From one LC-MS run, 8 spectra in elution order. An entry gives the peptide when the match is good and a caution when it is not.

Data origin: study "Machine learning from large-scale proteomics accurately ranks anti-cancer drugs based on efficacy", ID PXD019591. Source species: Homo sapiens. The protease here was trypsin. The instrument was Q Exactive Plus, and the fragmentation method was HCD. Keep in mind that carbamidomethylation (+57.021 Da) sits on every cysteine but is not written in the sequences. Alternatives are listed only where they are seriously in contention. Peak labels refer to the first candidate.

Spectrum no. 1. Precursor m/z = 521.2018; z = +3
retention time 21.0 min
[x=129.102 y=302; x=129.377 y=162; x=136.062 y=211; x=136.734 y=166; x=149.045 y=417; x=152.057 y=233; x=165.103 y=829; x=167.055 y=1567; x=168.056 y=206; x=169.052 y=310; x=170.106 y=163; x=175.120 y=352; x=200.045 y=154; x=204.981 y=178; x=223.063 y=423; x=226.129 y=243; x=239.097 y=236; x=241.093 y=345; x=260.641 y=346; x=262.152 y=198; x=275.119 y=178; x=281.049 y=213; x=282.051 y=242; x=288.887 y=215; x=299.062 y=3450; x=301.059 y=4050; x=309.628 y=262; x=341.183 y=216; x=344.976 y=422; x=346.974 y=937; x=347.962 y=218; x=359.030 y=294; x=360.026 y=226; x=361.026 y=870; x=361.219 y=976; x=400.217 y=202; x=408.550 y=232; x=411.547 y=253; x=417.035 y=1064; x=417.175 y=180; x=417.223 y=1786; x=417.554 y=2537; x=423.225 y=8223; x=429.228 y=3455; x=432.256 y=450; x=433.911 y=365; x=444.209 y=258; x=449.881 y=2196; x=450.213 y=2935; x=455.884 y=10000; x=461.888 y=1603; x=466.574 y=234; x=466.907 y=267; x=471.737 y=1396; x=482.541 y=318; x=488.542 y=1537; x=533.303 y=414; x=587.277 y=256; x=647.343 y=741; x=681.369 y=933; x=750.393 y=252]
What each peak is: y1 +R 175.120 | y2 +S 262.152 | y3 +V 361.219 | y4 +A 432.256 | y5 +T 533.303 | y6 +N 647.343 | b2-H3PO4 226.129 | b4-H3PO4++ 275.119 | precursor-H3PO4+++ 488.542
Ranked matches: {"S[Phospho]RS[Phospho]RS[Phospho]TNTAVSR": 0.55, "S[Phospho]RS[Phospho]RST[Phospho]NTAVSR": 0.25, "S[Phospho]RSRS[Phospho]T[Phospho]NTAVSR": 0.10, "none of these": 0.10}
The fragments leave the site open.
Organism: Homo sapiens
Precursor neutral mass: 1560.584 Da

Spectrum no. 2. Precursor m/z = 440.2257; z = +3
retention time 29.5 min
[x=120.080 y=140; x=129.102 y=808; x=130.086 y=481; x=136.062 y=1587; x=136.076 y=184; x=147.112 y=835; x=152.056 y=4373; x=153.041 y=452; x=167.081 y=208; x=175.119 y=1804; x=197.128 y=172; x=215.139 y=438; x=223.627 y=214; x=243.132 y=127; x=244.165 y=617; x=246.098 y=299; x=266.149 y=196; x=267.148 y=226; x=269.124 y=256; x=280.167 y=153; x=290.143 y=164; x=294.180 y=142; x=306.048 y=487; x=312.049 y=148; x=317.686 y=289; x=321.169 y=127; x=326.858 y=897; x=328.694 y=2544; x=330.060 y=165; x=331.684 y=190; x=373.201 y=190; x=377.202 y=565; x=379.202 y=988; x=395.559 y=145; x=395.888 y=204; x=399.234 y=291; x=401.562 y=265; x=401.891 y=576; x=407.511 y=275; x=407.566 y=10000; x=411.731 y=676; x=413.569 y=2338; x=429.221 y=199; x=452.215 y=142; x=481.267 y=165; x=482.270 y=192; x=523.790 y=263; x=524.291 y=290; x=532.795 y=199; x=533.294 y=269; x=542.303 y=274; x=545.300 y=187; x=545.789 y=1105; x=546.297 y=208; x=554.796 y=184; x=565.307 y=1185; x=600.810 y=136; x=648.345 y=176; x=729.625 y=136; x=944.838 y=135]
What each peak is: y1 +R 175.119 | y2 +D 290.143 | y3++ +R 223.627 | y4++ +I 280.167 | y5++ +P 328.694 | b2 +LE 243.132 | b3 +R 399.234 | y3-NH3 429.221 | y4-NH3 542.303 | y7-H3PO4++ 411.731 | y7-NH3++ 452.215 | b5-H3PO4 565.307 | b6-H3PO4++ 331.684 | b9-H3PO4++ 523.790 | a2 215.139 | precursor-H3PO4+++ 407.566 | int(PIRD) 482.270 | b9-H3PO4++ iso1 524.291
Ranked matches: {"LERPS[Phospho]PIRDR": 0.99}
Mods: phosphorylation on S5
Precursor error: -0.1 ppm
Intensity explained: 47%
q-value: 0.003
Organism: Homo sapiens
Precursor neutral mass: 1317.655 Da

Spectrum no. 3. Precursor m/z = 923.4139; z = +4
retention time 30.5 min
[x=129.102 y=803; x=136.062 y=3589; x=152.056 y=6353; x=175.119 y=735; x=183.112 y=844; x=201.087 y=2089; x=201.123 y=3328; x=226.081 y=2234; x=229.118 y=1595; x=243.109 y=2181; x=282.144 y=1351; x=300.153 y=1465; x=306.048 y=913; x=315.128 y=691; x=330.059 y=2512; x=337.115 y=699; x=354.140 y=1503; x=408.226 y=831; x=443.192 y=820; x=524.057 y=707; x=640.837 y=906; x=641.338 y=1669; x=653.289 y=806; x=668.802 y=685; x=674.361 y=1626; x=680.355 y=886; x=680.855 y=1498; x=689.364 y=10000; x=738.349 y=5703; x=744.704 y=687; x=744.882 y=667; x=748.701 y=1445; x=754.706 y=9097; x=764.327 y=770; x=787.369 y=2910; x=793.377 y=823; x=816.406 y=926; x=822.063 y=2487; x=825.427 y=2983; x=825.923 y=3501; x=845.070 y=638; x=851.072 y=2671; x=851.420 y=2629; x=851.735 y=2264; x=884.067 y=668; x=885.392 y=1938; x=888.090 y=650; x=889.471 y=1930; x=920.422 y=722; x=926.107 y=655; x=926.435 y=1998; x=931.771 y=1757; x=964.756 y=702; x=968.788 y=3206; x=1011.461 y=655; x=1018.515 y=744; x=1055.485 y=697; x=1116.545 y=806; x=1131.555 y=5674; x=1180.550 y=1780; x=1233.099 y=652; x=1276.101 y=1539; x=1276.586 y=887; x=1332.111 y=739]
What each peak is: y1 +R 175.119 | y13++ 738.349 | y21++ 1180.550 | y21+++ 787.369 | b2 +EV 229.118 | b3 +A 300.153 | y7-H3PO4++ 408.226 | y12-H3PO4++ 640.837 | y13-H3PO4++ 689.364 | y14-H2O++ 793.377 | y16-H3PO4++ 825.427 | y17-H3PO4++ 889.471 | y19-H3PO4++ 1018.515 | y21-H3PO4++ 1131.555 | y24-H3PO4++ 1276.101 | b3-H2O 282.144 | b6-H2O 653.289 | a2 201.123 | int(AEN) 315.128 | y12-H3PO4++ iso1 641.338 | y16-H3PO4++ iso1 825.923
Ranked matches: {"EVAENQQNQSSDPEEEKGSQPPPAAES[Phospho]QSSLRR isolated at M+1": 0.30, "EVAENQQNQSSDPEEEKGSQPPPAAESQSS[Phospho]LRR isolated at M+1": 0.30, "EVAENQQNQSSDPEEEKGSQPPPAAESQS[Phospho]SLRR isolated at M+1": 0.30}
The fragments leave the site open.
Organism: Homo sapiens
Precursor neutral mass: 3689.626 Da (M+1 peak)

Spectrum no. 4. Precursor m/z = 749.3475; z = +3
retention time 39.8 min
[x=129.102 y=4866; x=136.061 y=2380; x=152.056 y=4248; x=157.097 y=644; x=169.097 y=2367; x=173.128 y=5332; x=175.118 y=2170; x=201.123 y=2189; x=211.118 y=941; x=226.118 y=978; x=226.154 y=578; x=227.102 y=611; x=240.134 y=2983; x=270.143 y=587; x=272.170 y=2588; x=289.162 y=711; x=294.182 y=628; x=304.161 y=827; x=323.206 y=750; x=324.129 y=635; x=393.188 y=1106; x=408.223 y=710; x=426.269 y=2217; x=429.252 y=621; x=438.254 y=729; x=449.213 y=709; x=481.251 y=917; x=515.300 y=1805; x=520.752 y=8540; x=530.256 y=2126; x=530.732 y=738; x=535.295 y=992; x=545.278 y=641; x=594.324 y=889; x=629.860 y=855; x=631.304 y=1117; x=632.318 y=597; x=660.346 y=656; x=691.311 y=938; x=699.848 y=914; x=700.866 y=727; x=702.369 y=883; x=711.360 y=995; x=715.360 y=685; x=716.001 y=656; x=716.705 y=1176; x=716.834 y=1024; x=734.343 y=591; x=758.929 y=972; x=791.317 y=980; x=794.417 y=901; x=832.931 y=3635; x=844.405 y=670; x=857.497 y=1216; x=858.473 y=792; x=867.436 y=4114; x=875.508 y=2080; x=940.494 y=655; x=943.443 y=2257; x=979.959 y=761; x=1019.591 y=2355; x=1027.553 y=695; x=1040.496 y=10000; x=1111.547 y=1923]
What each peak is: y1 +R 175.118 | y2 +P 272.170 | y9 943.443 | y10 +P 1040.496 | y10++ 520.752 | b2 +SL 201.123 | b3-H3PO4 270.143 | b8-H3PO4 715.360 | b14-H2O++ 691.311 | a2 173.128 | int(PSHA) 393.188
Ranked matches: {"SLS[Phospho]STGSLPSHAPPSEDAATPR isolated at M+1": 0.25, "SLSSTGS[Phospho]LPSHAPPSEDAATPR isolated at M+1": 0.25, "SLSS[Phospho]TGSLPSHAPPSEDAATPR isolated at M+1": 0.25, "SLSST[Phospho]GSLPSHAPPSEDAATPR isolated at M+1": 0.10, "none of these": 0.15}
The fragments leave the site open.
Organism: Homo sapiens
Precursor neutral mass: 2245.021 Da (M+1 peak)

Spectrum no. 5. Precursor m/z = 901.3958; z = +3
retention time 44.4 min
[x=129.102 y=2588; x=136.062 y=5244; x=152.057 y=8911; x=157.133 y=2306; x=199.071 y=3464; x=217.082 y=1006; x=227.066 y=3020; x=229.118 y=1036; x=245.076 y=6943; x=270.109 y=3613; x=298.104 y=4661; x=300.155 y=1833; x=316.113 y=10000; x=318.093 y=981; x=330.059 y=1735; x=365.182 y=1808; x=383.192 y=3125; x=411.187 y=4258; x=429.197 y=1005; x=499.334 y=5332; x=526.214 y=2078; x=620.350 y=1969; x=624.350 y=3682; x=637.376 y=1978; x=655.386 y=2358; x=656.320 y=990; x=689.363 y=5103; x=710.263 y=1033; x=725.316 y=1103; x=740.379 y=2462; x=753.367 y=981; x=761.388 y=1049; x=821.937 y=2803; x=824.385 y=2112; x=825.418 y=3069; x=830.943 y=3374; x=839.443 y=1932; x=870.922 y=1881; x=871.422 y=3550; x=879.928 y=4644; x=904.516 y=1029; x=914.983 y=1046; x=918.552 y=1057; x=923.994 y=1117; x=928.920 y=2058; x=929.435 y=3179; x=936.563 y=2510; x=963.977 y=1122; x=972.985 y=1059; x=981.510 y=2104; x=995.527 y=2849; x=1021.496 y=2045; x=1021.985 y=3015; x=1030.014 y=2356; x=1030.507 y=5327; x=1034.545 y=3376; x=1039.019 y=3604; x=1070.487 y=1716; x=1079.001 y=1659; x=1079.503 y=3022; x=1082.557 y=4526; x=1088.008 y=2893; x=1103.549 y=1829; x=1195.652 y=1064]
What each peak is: y4 499.334 | y6 +SS[Phospho] 753.367 | y9 +PLA 1034.545 | y17++ 928.920 | y19++ +SV 1021.985 | b2 +ED 245.076 | b3 +A 316.113 | b4 +L 429.197 | y1-H2O 129.102 | y6-H3PO4 655.386 | y9-H3PO4 936.563 | y10-H3PO4 1103.549 | y17-H3PO4++ 879.928 | y19-H3PO4++ 972.985 | y20-H3PO4++ 1030.507 | y20-H2O++ 1070.487 | y21-H3PO4++ 1088.008 | b2-H2O 227.066 | b3-H2O 298.104 | b4-H2O 411.187 | b5-H2O 526.214 | a2 217.082 | int(LD) 229.118 | int(DAL) 300.155 | int(DDS) 318.093
Ranked matches: {"EDALDDSVSSSSVHAS[Phospho]PLASS[Phospho]PVRK isolated at M+1": 0.70, "EDALDDSVSSSSVHAS[Phospho]PLAS[Phospho]SPVRK isolated at M+1": 0.15, "none of these": 0.15}
The fragments leave the site open.
Precursor neutral mass: 2701.166 Da (M+1 peak)

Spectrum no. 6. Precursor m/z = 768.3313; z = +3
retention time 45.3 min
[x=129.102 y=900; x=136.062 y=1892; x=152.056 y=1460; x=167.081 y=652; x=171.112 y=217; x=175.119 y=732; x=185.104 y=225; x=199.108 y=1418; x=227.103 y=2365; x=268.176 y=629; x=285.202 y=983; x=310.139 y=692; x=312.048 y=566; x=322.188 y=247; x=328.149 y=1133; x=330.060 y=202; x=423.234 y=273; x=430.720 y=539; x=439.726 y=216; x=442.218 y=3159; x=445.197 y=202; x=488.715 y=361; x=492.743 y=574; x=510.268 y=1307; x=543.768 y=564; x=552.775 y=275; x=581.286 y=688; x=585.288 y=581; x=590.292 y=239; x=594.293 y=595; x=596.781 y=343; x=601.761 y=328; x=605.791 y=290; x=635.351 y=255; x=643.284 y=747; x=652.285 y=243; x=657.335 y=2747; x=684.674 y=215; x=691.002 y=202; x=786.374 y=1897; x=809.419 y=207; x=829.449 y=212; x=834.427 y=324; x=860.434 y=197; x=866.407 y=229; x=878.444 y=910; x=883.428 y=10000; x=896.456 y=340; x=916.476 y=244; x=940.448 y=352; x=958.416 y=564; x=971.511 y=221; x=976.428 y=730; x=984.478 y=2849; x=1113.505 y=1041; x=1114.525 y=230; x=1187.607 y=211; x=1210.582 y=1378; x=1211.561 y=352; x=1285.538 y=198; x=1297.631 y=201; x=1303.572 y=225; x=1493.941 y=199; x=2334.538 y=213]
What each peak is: y1 +R 175.119 | y2 +F 322.188 | y3 +T 423.234 | y4 +S 510.268 | y5 +F 657.335 | y6 +E 786.374 | y7 +P 883.428 | y7++ 442.218 | y8 +T 984.478 | y8++ 492.743 | y10 +PE 1210.582 | y10++ 605.791 | b2 +KR 285.202 | y7-NH3 866.407 | y10-H2O++ 596.781 | b2-NH3 268.176 | int(PT-CO) 171.112 | int(PT) 199.108 | int(PE) 227.103 | int(PET-H2O) 310.139 | int(PET) 328.149
Ranked matches: {"KRPTS[Phospho]TSSS[Phospho]PETPEFSTFR isolated at M+1": 0.20, "KRPTSTS[Phospho]SS[Phospho]PETPEFSTFR isolated at M+1": 0.15, "KRPTSTSS[Phospho]S[Phospho]PETPEFSTFR isolated at M+1": 0.15, "KRPT[Phospho]STSSS[Phospho]PETPEFSTFR isolated at M+1": 0.10, "none of these": 0.40}
The fragments leave the site open.
Precursor neutral mass: 2301.972 Da (M+1 peak)

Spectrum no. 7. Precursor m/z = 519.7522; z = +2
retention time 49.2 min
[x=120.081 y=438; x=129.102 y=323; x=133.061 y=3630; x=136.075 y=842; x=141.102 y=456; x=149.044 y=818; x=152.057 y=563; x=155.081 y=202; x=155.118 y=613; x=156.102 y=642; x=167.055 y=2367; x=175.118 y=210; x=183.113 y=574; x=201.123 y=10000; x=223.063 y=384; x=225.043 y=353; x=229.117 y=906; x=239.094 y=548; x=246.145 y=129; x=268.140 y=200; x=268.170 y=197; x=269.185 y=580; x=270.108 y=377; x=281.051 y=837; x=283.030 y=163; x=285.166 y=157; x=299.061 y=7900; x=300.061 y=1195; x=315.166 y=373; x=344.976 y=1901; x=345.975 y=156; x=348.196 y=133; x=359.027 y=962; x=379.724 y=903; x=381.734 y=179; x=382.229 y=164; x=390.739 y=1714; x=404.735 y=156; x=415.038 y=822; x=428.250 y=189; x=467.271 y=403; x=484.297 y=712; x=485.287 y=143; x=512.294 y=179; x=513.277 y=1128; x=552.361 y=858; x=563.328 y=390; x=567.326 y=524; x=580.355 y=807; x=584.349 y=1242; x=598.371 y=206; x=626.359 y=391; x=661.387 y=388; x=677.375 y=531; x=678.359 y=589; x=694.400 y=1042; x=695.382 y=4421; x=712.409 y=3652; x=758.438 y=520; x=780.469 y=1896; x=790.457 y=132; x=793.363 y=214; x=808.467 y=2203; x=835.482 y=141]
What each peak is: y1 +N 133.061 | y2 +L 246.145 | b2 +DI 229.117 | b4 +QR 513.277 | b5 +L 626.359 | b6 +S[Phospho] 793.363 | y3-H3PO4 315.166 | y4-H3PO4 428.250 | y5-H3PO4 584.349 | y6-H3PO4 712.409 | b6-H3PO4 695.382 | b6-H3PO4++ 348.196 | b7-H3PO4 808.467 | b7-H3PO4++ 404.735 | a2 201.123 | a5 598.371 | int(QR) 285.166
Ranked matches: {"DIQRLS[Phospho]LN": 0.99}
Mods: phosphorylation on S6
Precursor error: -0.8 ppm
Intensity explained: 44%
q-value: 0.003
Organism: Homo sapiens
Precursor neutral mass: 1037.490 Da

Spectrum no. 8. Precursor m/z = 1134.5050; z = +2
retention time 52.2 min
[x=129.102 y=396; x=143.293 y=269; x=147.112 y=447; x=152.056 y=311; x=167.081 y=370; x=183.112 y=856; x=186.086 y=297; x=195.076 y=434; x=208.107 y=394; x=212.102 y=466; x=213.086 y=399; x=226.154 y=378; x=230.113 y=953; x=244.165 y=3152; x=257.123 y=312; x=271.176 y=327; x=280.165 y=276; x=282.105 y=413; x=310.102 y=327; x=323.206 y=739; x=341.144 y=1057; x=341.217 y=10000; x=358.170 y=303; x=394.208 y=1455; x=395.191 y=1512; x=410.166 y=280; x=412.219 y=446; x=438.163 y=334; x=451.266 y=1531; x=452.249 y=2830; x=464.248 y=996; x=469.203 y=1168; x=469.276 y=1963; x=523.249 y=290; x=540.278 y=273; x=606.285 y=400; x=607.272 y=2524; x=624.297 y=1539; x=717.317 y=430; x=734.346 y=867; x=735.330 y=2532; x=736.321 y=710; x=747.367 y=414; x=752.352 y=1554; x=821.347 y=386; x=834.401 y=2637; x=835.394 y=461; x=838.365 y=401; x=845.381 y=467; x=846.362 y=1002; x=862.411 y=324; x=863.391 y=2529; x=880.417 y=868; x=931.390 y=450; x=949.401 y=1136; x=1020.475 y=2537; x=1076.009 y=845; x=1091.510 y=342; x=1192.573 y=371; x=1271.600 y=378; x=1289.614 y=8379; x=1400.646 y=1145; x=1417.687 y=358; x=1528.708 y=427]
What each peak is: y1 +K 147.112 | y2 +P 244.165 | y3 +P 341.217 | y4 +Q 469.276 | y6 +YD 747.367 | y7 +S 834.401 | y8 +W 1020.475 | y9 +A 1091.510 | y11 +PT 1289.614 | b2 +QT 230.113 | y1-H2O 129.102 | y2-H2O 226.154 | y3-H2O 323.206 | y4-H2O 451.266 | y4-NH3 452.249 | y11-H2O 1271.600 | y12-NH3 1400.646 | y13-NH3 1528.708 | b2-H2O 212.102 | b2-NH3 213.086 | b4-H3PO4 412.219 | b6-H3PO4 624.297 | b7-H3PO4 752.352 | b8-H3PO4 880.417 | int(QQ) 257.123 | int(PDQ) 341.144 | int(PDQQ) 469.203
Ranked matches: {"QTLS[Phospho]PDQQPTAWSYDQPPK isolated at M+1": 0.99}
Mods: phosphorylation on S4
Intensity explained: 64%
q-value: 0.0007
Organism: Homo sapiens
Precursor neutral mass: 2266.995 Da (M+1 peak)